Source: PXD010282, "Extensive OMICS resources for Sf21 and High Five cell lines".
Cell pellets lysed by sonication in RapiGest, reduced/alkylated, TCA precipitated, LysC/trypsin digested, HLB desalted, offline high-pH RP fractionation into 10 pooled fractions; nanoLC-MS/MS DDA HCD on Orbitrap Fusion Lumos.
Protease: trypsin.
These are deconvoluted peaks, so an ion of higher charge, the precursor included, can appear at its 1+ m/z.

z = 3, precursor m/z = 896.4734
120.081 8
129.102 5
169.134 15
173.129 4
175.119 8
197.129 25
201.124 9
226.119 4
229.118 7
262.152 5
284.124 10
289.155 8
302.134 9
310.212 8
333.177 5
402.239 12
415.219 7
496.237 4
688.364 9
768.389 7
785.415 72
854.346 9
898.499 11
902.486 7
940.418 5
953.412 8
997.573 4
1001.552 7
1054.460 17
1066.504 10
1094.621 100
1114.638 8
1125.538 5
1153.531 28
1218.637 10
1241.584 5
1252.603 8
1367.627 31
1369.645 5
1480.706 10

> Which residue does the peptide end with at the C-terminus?
R (arginine).

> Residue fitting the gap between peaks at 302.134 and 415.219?
Gap: 113.085 | Match: leucine or isoleucine (L/I) | Residue mass: 113.084

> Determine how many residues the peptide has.
It contains 24 residues.

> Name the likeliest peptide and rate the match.
DSVLVC(cam)HENVVDIIPVLPPSIESR
Confidence: confident

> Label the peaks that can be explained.
175.119 y1
262.152 y2
688.364 y6
785.415 y7
898.499 y8
997.573 y9
1094.621 y10
302.134 b3
415.219 b4
940.418 b8
1054.460 b9
1153.531 b10
1252.603 b11
1367.627 b12
1480.706 b13
768.389 y7-NH3
284.124 b3-H2O
1125.538 a10
169.134 int. PV-CO
173.129 int. SI-CO
197.129 int. PV
201.124 int. SI
229.118 int. DI
310.212 int. IPV

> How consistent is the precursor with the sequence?
Since the calculated m/z is 896.4739, the error works out to -0.6 ppm.

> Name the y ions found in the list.
y1, y2, y6, y7, y8, y9 and y10.